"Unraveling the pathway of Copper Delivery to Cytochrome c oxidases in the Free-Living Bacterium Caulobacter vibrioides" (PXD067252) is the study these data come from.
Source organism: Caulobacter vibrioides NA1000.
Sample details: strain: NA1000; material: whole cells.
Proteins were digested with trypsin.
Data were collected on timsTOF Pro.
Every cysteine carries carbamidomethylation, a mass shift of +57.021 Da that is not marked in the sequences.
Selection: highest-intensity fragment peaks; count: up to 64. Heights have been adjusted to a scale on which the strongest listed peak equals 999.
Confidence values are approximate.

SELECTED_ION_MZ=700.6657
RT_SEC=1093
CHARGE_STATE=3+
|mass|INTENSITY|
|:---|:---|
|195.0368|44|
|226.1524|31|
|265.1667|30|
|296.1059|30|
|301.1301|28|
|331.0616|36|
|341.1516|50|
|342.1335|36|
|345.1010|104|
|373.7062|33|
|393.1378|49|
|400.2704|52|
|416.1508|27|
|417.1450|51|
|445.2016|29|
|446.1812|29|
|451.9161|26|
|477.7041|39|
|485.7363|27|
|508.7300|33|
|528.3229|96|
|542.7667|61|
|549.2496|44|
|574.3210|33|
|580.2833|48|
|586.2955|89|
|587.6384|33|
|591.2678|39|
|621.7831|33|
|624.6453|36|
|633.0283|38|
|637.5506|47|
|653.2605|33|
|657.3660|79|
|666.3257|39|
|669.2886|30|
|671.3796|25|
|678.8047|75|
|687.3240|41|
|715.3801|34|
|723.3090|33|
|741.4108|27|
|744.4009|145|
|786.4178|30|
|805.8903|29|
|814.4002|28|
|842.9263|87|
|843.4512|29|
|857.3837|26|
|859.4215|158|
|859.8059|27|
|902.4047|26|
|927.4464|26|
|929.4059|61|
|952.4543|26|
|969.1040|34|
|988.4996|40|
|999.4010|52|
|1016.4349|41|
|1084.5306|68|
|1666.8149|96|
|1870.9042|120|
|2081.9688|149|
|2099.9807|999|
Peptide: DNDAPRPYSPQDSEGAPKR, probability 99%
Elemental formula: C87H134N28O33; Calculated monoisotopic mass: 2098.9668 Da; Precursor mass error: +4.0 ppm; Explained intensity: 37%; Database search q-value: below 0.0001; Taxon: Caulobacter vibrioides; Precursor neutral mass: 2098.975 Da
Peak assignments: b_3 at 345.1010 | y_3 at 400.2704 | y_9-NH3++ at 485.7363 | b_9++ at 508.7300 | y_5 at 528.3229 | y_10++ at 542.7667 | y_11++ at 586.2955 | y_6 at 657.3660 | b_6 at 669.2886 | b_12++ at 678.8047 | y_7 at 744.4009 | y_15++ at 842.9263 | y_8 at 859.4215 | y_17-NH3++ at 927.4464 | b_8 at 929.4059 | b_9-NH3 at 999.4010 | b_9 at 1016.4349 | y_10 at 1084.5306 | y_15-H2O at 1666.8149 | y_17 at 1870.9042